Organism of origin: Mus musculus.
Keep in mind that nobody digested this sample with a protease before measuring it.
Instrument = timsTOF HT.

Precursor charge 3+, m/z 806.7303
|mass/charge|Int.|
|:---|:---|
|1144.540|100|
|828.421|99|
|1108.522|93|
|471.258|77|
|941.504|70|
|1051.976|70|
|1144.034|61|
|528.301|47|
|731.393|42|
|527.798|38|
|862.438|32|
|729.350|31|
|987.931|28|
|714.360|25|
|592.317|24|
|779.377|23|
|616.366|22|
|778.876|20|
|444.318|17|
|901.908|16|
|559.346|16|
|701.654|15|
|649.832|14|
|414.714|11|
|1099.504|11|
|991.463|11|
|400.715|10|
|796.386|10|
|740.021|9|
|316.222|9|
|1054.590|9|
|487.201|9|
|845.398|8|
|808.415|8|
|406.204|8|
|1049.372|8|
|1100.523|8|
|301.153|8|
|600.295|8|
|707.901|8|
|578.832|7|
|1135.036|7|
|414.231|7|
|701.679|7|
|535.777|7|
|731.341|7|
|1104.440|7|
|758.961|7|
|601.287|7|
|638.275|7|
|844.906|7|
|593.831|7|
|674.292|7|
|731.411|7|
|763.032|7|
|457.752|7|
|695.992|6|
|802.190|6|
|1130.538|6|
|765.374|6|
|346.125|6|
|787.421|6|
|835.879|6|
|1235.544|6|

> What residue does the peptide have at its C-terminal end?
L/I (leucine or isoleucine).

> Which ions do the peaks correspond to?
{"y3": 316.22, "y4": 444.32, "y5": 559.35, "y6": 616.37, "y7": 731.39, "y8": 862.44, "y9": 991.46, "y11": 1235.54, "b5": 601.29, "b5^2+": 301.15, "b7": 729.35, "b8": 828.42, "b8^2+": 414.71, "b9": 941.50, "b9^2+": 471.26, "b10": 1054.59, "b10^2+": 527.80, "b11^2+": 592.32, "b12^2+": 649.83, "b13^2+": 714.36, "b14^2+": 778.88, "b16^2+": 901.91, "b18^2+": 987.93, "b19^2+": 1051.98, "b20^2+": 1108.52, "b21^2+": 1144.03, "y8-NH3": 845.40, "y12-NH3^2+": 674.29, "y21-NH3^2+": 1144.54, "b8-NH3^2+": 406.20, "b15-NH3^2+": 835.88, "b20-H2O^2+": 1099.50, "b21-H2O^2+": 1135.04, "int LEDE": 487.20, "b10^2+ M+1": 528.30, "b14^2+ M+1": 779.38}

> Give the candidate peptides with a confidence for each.
LRDESAGVILEDEEMDGDKLAI
Match confidence: very strong, 99%

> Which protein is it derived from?
Protein phosphatase 1 regulatory subunit 17 (Ppp1r17, Q9Z2E4), residues 138 to 159.